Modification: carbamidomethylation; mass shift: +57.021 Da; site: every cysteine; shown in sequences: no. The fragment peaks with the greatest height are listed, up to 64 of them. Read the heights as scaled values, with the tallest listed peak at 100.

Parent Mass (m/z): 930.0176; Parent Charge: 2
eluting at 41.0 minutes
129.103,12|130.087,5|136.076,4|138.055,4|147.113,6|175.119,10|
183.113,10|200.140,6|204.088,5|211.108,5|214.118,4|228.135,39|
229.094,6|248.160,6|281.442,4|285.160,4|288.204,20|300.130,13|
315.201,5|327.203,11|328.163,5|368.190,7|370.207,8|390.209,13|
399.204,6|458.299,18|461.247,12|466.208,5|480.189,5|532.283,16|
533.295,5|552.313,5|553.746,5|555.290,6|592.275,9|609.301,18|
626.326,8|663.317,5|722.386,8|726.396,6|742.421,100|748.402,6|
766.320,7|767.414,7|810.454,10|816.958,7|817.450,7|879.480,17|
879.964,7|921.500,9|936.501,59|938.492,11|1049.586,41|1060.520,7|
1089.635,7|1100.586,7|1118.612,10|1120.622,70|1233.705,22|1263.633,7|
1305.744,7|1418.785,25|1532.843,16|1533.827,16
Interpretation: LNVNGGAIALGHPLAASGAR - 0.99
Modifications: none; Formula: C80H135N27O24; Monoisotopic mass: 1858.0173 Da; Intensity explained: 67%; Precursor neutral mass: 1858.021 Da
Explained peaks: y8 at 742.421, y12 at 1120.622, y10 at 936.501, y11 at 1049.586, b2 at 228.135, y16 at 1418.785, y13 at 1233.705, b7-NH3 at 609.301, y9 at 879.480, y17 at 1532.843, y6 at 532.283, y4 at 390.209, NGGA internal at 300.130, y5 at 461.247, b3 at 327.203, b9 at 810.454, y1 at 175.119, p-NH3^2+ at 921.500, b8-NH3 at 722.386, b7 at 626.326, b12-NH3 at 1100.586, NGG internal at 229.094, b6 at 555.290, a2 at 200.140, b2-NH3 at 211.108, NVN internal at 328.163, NV internal at 214.118

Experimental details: The digestion used trypsin. Acquired with HCD fragmentation.